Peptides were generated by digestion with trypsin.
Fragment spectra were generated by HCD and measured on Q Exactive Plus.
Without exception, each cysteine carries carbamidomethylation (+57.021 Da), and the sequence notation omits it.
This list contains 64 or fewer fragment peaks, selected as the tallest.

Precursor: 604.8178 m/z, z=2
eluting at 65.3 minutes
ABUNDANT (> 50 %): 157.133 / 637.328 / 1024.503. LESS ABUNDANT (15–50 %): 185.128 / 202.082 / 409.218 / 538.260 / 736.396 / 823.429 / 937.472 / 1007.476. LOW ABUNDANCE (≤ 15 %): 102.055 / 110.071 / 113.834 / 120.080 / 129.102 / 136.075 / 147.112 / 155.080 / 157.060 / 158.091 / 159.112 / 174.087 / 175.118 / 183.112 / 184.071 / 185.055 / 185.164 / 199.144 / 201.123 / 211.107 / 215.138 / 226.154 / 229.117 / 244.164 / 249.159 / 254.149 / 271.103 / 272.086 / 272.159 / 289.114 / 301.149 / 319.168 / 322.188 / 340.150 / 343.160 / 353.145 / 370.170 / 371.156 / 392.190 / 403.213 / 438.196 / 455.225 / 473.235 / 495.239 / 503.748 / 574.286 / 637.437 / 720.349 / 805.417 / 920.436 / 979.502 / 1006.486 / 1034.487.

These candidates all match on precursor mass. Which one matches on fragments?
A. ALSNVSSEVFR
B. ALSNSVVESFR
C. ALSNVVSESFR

B fits best. Counting the matched b and y ions gives 9 for A, 13 for B and 9 for C.

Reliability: 99%
Explained peaks:
* 102.055 = imm. E
* 120.080 = imm. F
* 157.133 = a(2)
* 158.091 = y(1)-NH3
* 174.087 = int(SN-CO)
* 175.118 = y(1)
* 183.112 = int(LS-H2O)
* 184.071 = int(SN-H2O)
* 185.128 = b(2)
* 199.144 = int(VV)
* 201.123 = int(LS)
* 202.082 = int(SN)
* 211.107 = int(VE-H2O)
* 229.117 = int(VE)
* 244.164 = a(3)
* 254.149 = b(3)-H2O
* 271.103 = int(SNS-H2O)
* 272.159 = b(3)
* 289.114 = int(SNS)
* 301.149 = int(NSV)
* 319.168 = y(5)^2
* 322.188 = y(2)
* 392.190 = y(3)-NH3
* 403.213 = y(7)-H2O^2
* 409.218 = y(3)
* 455.225 = b(5)-H2O
* 473.235 = b(5)
* 503.748 = y(9)-H2O^2
* 538.260 = y(4)
* 637.328 = y(5)
* 736.396 = y(6)
* 805.417 = y(7)-H2O
* 823.429 = y(7)
* 920.436 = y(8)-NH3
* 937.472 = y(8)
* 1006.486 = y(9)-H2O
* 1007.476 = y(9)-NH3
* 1024.503 = y(9)